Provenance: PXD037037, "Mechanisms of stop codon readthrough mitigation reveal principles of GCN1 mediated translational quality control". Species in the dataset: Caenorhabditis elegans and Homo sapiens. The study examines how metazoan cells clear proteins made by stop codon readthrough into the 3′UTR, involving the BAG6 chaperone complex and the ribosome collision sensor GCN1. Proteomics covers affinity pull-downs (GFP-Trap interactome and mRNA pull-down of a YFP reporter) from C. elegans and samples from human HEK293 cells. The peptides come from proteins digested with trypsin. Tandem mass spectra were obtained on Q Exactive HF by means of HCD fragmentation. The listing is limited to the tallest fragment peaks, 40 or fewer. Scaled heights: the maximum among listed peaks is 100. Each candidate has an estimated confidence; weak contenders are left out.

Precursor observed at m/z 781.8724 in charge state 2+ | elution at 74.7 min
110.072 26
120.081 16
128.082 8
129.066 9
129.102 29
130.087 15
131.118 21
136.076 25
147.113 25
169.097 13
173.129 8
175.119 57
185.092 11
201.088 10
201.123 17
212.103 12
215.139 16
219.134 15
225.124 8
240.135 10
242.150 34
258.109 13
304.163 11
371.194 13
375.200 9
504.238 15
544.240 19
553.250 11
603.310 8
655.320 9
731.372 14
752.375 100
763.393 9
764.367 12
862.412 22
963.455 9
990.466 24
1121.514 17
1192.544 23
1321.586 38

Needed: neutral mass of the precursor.
From (m/z − 1.00728) × 2 we get 1561.730 Da.

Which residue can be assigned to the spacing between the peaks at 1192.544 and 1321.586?
Subtraction gives 129.042, which matches the residue mass of glutamate (E) (129.043).

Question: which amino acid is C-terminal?
Arginine, symbol R.

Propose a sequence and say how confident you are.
{"IQEAMQMQVEAER": 0.99}

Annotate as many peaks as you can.
* 175.119 = y1
* 1321.586 = y11
* 242.150 = b2
* 990.466 = y8
* 1192.544 = y10
* 862.412 = y7
* 1121.514 = y9
* 504.238 = y4
* 731.372 = y6
* 371.194 = b3
* 304.163 = y2
* 375.200 = y3
* 603.310 = y5
* 225.124 = b2-NH3

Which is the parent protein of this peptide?
Stomatin-like protein stl-1 (stl-1, H2FLJ1, Caenorhabditis elegans), residues 186 to 198.